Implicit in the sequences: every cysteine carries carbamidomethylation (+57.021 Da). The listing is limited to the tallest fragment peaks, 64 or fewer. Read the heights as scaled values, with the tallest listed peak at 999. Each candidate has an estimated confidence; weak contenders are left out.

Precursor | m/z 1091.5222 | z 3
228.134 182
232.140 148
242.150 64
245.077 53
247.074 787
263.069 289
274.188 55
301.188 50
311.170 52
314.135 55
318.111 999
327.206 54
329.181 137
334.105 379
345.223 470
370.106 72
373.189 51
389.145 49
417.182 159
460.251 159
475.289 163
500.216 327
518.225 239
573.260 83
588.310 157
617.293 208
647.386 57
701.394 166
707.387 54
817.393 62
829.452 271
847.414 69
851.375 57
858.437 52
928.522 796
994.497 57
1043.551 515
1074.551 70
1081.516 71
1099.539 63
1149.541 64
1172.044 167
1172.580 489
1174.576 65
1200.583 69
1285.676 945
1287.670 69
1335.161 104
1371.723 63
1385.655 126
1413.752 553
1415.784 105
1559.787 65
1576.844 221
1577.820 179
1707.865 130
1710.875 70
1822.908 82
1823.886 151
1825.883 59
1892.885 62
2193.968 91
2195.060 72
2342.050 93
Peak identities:
318.111 → b3
1285.676 → y11
928.522 → y8
247.074 → b2
1413.752 → y12
1043.551 → y9
1172.580 → y10
345.223 → y3
334.105 → internal ADM(ox)
263.069 → internal DM(ox)
829.452 → y7
1576.844 → y13
228.134 → internal VQ
701.394 → y6
460.251 → y4
417.182 → b4
588.310 → y5
232.140 → y2
329.181 → internal VATG
2193.968 → y19-NH3
1559.787 → y13-NH3
242.150 → internal QL
1892.885 → y16-NH3
707.387 → y12++
245.077 → internal DE
373.189 → internal MAVA
Rank 1: DMAVATGGIVFGDEADM(ox)YKLEDVQLQDLGR, more likely than not; DM(ox)AVATGGIVFGDEADMYKLEDVQLQDLGR, less likely
Protein: Heat shock protein HSP60, putative (A0A3Q0KC41) | Protein's organism: Schistosoma mansoni

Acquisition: Sample: Schistosoma mansoni. The sample: material: male head; time: adult, 45 days after mouse infection; sex: male. Proteins were subjected to digestion with trypsin.